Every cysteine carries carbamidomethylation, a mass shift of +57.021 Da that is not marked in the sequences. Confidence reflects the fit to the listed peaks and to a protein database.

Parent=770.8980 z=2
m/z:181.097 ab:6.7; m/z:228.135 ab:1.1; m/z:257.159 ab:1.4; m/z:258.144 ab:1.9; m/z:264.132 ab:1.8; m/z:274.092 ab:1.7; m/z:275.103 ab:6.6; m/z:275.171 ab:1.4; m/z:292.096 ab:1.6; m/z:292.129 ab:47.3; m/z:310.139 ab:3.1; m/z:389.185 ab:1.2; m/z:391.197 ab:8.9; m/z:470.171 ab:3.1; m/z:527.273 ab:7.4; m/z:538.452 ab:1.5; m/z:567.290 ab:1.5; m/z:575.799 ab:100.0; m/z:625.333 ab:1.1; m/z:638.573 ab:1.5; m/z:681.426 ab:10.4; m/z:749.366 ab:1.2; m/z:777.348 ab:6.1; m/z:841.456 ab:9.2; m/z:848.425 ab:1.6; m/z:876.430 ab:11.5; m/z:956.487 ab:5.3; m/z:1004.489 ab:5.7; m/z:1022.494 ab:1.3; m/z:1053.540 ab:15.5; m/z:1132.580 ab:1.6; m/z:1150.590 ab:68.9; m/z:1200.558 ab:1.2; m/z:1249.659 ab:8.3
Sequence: YQVPPDCPPLVQK - 0.99
Modified residues: only the fixed ones; Protein: Beta-mannosidase (MANBA, O00462); Position in protein: 161-173; Neutral mass: 1539.781 Da; Order not shown by the fragments: Y1-Q2, P8-V11, Q12-K13
Assignments: 275.171: y2 | 681.426: y6 | 841.456: y7 | 956.487: y8 | 1053.540: y9 | 527.273: y9++ | 1150.590: y10 | 575.799: y10++ | 1249.659: y11 | 625.333: y11++ | 292.129: b2 | 391.197: b3 | 257.159: y2-H2O | 258.144: y2-NH3 | 1132.580: y10-H2O | 275.103: b2-NH3 | 567.290: b5-H2O | 264.132: a2 | 228.135: internal QV | 310.139: internal PPD | 470.171: internal PPDC

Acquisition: Sample from Homo sapiens. Sample details: material: exosomes (extracellular vesicles) from AML blasts; clinical group: acute myeloid leukemia; method: LC-MS/MS, Q Exactive. Enzyme: trypsin. Fragment ions were generated by HCD.